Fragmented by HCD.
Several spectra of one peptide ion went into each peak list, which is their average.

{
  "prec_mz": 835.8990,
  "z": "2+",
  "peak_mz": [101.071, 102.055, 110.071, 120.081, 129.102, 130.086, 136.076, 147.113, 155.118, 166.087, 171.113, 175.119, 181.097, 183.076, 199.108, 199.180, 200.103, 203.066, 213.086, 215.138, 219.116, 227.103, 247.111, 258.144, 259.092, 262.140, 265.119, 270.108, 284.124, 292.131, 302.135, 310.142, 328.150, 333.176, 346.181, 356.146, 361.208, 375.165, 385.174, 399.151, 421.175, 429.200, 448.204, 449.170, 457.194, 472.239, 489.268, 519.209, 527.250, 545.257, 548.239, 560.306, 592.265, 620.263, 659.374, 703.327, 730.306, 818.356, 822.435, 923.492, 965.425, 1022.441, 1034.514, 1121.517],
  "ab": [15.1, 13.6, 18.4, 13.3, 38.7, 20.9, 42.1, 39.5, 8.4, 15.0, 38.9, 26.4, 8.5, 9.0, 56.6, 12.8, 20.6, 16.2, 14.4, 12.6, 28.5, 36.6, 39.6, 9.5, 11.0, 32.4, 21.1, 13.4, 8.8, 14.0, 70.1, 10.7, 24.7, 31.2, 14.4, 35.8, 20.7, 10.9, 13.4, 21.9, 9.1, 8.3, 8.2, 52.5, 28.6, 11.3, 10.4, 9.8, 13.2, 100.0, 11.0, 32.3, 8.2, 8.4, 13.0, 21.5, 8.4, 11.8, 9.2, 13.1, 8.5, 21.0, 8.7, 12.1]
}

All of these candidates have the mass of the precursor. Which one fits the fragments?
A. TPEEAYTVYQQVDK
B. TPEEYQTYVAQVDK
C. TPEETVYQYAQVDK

Which one? B, TPEEYQTYVAQVDK. Tally of matched b and y ions: 7 for A, 12 for B and 8 for C.

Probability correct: 99%
Peak annotations: [(147.113, "y1"), (262.140, "y2"), (361.208, "y3"), (489.268, "y4"), (560.306, "y5"), (659.374, "y6"), (822.435, "y7"), (923.492, "y8"), (199.108, "b2"), (328.150, "b3"), (457.194, "b4"), (620.263, "b5"), (129.102, "y1-18"), (130.086, "y1-17"), (472.239, "y4-17"), (1034.514, "y9-17"), (181.097, "b2-18"), (310.142, "b3-18"), (730.306, "b6-18"), (171.113, "a2"), (429.200, "a4"), (592.265, "a5"), (356.146, "int. PEE"), (421.175, "int. EYQ"), (519.209, "int. PEEY"), (101.071, "imm. Q"), (102.055, "imm. E"), (136.076, "imm. Y")]